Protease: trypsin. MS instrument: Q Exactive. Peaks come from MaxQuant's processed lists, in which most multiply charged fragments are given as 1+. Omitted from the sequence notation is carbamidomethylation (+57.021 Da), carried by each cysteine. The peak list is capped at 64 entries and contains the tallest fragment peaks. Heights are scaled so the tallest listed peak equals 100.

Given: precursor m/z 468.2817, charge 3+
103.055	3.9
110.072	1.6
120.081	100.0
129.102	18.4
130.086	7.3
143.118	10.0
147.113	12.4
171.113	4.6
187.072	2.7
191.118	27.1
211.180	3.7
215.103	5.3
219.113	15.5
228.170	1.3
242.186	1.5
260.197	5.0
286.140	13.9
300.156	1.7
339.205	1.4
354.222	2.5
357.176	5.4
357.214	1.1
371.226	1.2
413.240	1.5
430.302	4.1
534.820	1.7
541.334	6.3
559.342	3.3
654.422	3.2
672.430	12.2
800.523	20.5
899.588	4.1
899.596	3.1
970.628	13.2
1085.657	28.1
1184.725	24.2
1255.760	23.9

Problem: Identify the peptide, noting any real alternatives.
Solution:
1) FAVDAVKLEGLLK [0.99]

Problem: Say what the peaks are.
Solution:
147.113,y1
260.197,y2
430.302,y4
559.342,y5
672.430,y6
800.523,y7
899.596,y8
970.628,y9
1085.657,y10
1184.725,y11
1255.760,y12
219.113,b2
129.102,y1-H2O
130.086,y1-NH3
242.186,y2-H2O
541.334,y5-H2O
654.422,y6-H2O
534.820,y10-NH3++
191.118,a2
143.118,int(AV-CO)
171.113,int(AV)
187.072,int(DA)
215.103,int(VD)
228.170,int(VK)
286.140,int(AVD)
300.156,int(LEG)
357.176,int(AVDA)
371.226,int(KLE)
413.240,int(LEGL)
120.081,imm F